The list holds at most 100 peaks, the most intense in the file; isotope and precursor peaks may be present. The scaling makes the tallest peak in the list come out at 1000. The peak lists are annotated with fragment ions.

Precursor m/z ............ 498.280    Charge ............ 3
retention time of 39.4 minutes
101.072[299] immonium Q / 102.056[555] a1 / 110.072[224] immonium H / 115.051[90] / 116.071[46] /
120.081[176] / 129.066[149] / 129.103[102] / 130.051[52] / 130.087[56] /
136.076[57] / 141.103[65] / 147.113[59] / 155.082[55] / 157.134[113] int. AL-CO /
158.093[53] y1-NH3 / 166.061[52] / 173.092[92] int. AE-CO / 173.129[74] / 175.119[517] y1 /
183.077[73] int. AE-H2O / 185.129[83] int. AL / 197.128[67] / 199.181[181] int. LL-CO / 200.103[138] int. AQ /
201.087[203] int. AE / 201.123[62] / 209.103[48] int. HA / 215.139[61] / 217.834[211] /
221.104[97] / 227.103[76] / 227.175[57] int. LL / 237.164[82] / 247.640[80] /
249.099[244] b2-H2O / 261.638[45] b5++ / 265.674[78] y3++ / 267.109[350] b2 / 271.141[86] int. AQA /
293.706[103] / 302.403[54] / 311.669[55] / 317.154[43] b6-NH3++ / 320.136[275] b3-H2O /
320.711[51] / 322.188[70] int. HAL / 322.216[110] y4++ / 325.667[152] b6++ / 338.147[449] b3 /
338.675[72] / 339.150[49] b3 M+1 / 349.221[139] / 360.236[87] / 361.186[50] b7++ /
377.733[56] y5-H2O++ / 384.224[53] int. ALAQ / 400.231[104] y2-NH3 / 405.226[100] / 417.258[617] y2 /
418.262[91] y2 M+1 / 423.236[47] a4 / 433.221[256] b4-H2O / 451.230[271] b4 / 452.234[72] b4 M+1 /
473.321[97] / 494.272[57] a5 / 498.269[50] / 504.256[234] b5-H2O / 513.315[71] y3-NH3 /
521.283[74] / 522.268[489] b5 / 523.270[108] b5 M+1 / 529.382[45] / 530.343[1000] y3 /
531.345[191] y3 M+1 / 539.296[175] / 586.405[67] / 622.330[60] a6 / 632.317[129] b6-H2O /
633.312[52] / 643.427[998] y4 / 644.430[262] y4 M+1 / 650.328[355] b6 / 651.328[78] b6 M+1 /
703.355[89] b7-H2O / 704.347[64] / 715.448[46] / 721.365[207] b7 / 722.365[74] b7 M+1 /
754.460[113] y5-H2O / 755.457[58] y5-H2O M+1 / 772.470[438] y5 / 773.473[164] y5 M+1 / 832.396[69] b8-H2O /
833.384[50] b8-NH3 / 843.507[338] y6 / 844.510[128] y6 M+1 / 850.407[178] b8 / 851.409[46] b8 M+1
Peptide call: EHALAQAELLK(gg)R
Chance of being right: 99%
Theoretical neutral mass: 1491.8158 Da | Bond coverage: 10 of 11 | From protein: Secretory carrier-associated membrane protein 1 (SCAMP1, O15126) | Species: Homo sapiens | Measured neutral mass: 1491.818 Da | Order taken from the database: E1-H2

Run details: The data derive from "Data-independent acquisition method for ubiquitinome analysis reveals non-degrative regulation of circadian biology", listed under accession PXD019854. Organism of origin: Homo sapiens. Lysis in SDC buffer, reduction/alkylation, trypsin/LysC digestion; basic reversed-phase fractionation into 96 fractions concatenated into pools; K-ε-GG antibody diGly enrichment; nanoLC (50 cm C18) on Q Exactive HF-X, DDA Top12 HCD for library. Recorded for this sample: strain: U2OS; material: cells; treatment: MG132 (proteasome inhibitor); dose: 10 µM; time: 4 h; medium: DMEM with 10% fetal bovine serum; extract: diGly (K-ε-GG) antibody enrichment; fraction: pool P2. Proteins were proteolysed with trypsin. MS/MS fragmentation: HCD.